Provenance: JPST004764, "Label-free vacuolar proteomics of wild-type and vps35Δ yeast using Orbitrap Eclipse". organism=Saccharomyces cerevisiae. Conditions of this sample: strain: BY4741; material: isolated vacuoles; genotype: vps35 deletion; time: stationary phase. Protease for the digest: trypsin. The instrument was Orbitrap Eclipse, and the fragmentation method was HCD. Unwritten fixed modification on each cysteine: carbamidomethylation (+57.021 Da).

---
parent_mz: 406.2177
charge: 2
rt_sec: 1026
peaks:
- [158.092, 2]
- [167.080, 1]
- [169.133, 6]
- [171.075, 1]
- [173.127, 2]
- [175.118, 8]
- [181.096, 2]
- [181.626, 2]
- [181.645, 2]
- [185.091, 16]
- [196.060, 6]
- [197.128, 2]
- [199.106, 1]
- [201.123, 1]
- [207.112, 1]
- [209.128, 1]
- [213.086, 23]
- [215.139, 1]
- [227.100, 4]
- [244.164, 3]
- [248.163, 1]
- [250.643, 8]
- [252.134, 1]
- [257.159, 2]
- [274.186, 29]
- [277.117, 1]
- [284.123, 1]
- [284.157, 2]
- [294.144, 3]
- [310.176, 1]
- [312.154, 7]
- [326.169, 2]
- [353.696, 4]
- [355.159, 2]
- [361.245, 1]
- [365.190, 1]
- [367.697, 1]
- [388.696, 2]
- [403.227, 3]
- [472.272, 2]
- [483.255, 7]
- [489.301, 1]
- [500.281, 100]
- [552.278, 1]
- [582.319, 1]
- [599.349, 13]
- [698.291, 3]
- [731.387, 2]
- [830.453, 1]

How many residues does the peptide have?
7 residues.

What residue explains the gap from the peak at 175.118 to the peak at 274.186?
Measured gap 99.068 versus residue mass 99.068: a match to valine (V).

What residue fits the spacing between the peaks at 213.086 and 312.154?
The gap comes to 99.068. The residue that fits is valine (V), residue mass 99.068.

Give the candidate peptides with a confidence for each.
DPVPEVR 0.99

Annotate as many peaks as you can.
158.092 y1-NH3, 169.133 internal-PV-CO, 175.118 y1, 185.091 a2, 197.128 internal-PV, 199.106 internal-PE-CO, 213.086 b2, 227.100 internal-PE, 250.643 y4²⁺, 257.159 y2-NH3, 274.186 y2, 284.157 a3, 294.144 b3-H2O, 312.154 b3, 326.169 internal-VPE, 403.227 y3, 483.255 y4-NH3, 500.281 y4, 582.319 y5-NH3, 599.349 y5

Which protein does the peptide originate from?
Target of rapamycin complex 1 subunit KOG1 (KOG1, P38873), residues 792 to 798.

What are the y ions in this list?
y1, y2, y3, y4 and y5.